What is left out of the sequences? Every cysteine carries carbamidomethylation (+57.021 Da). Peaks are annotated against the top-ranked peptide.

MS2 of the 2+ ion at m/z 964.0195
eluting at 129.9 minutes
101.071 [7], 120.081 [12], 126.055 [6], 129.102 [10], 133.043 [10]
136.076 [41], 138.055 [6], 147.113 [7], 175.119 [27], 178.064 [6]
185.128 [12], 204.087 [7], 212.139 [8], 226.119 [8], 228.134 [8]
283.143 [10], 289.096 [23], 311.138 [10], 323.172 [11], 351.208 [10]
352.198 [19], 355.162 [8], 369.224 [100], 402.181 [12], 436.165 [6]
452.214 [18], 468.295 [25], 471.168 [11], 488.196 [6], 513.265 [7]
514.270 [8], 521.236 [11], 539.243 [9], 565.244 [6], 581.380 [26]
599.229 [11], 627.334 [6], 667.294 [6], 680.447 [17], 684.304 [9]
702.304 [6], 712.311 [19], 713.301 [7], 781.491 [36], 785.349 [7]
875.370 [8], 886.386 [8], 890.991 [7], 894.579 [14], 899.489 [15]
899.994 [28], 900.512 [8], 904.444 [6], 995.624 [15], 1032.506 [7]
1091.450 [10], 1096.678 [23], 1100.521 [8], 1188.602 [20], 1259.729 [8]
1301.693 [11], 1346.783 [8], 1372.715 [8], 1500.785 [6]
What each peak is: y1 +K at 147.11 | y3 +GF at 351.21 | y4 +Y at 514.27 | y7 +YNL at 904.44 | y8 +Q at 1032.51 | y10 +GV at 1188.60 | y11 +L at 1301.69 | y12 +A at 1372.72 | y14 +GA at 1500.79 | b2 +LA at 185.13 | y1-H2O at 129.10 | Imm-Q at 101.07 | Imm-F at 120.08 | Imm-Y at 136.08
Match: LALEGAALGVQYNLYGFK - very strong, 99%
Molecular formula: C91H139N21O25 | Error: -0.3 ppm | Cleavages seen: 10 of 17 | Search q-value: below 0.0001 | Order not shown by the fragments: L1-A2, L3-E4, G5-A6, G9-V10, Y12-L14, G16-F17
Further peaks fit a co-eluting peptide: YFCQLYTDPPQESYTTITVLVPPR (3+), giving y1 at 175.12 | b2 at 311.14 | y3 at 369.22 | y4 at 468.30 | b3 at 471.17 | y5 at 581.38 | b4 at 599.23 | y6 at 680.45 | b5 at 712.31 | y7 at 781.49 | b6 at 875.37 | y8 at 894.58 | y9 at 995.62 | b8 at 1091.45 | y10 at 1096.68 | y11 at 1259.73

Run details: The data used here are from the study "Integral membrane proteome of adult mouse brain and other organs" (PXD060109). The sample comes from Mus musculus. Conditions of this sample: genotype: wild type; material: forebrain; extract: integral membrane fraction (carbonate-extracted); time: adult. Cleaved with trypsin.